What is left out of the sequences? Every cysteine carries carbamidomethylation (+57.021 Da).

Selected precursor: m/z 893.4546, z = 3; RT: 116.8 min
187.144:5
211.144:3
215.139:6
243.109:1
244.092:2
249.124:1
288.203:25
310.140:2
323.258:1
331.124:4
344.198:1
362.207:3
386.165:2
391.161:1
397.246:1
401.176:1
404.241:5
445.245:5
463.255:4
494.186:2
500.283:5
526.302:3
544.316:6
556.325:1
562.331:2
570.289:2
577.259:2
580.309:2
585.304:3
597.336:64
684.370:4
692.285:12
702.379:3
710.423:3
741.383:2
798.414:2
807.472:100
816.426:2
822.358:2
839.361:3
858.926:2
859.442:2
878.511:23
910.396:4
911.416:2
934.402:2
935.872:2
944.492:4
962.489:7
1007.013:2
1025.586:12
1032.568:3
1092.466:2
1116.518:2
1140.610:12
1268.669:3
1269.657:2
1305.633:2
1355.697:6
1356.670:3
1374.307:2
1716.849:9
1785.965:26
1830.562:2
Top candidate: TLFTVSAGGQPTYSQDFAPLPPDIR [secure, 99%]
Monoisotopic mass: 2677.3388 Da
Precursor error: +1.2 ppm
Explained intensity: 80%
Backbone bonds with an ion: 14 of 24
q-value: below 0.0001
Order not shown by the fragments: T1-L2, V5-Q10, P11-Y13, P22-D23, I24-R25
Peak labels: {"a2": 187.144, "PL internal": 211.144, "b2": 215.139, "GGQ internal": 243.109, "QD internal": 244.092, "FT internal": 249.124, "y2": 288.203, "PPD internal": 310.140, "SQD internal": 331.124, "b3-H2O": 344.198, "b3": 362.207, "QDF internal": 391.161, "y7^2+": 404.241, "b4-H2O": 445.245, "b4": 463.255, "YSQD internal": 494.186, "y4": 500.283, "b5-H2O": 544.316, "PTYSQ internal": 577.259, "y5-NH3": 580.309, "y5": 597.336, "PTYSQD internal": 692.285, "b7-H2O": 702.379, "y6": 710.423, "y7": 807.472, "b9-H2O": 816.426, "y15^2+": 858.926, "y8": 878.511, "b10-H2O": 944.492, "b10": 962.489, "y9": 1025.586, "y10": 1140.610, "y11": 1268.669, "y12": 1355.697, "y15": 1716.849}

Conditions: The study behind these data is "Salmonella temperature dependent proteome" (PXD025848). The sample analysed here came from Salmonella enterica subsp. enterica serovar Typhimurium str. 14028S. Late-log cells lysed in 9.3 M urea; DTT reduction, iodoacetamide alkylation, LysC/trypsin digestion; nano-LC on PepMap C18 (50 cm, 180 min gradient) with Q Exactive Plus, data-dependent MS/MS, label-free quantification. Recorded for this sample: strain: 14028s (NCTC 12023); genotype: wild type; material: whole cell lysate; treatment: growth temperature 20 °C; medium: LB medium. For digestion, trypsin was used.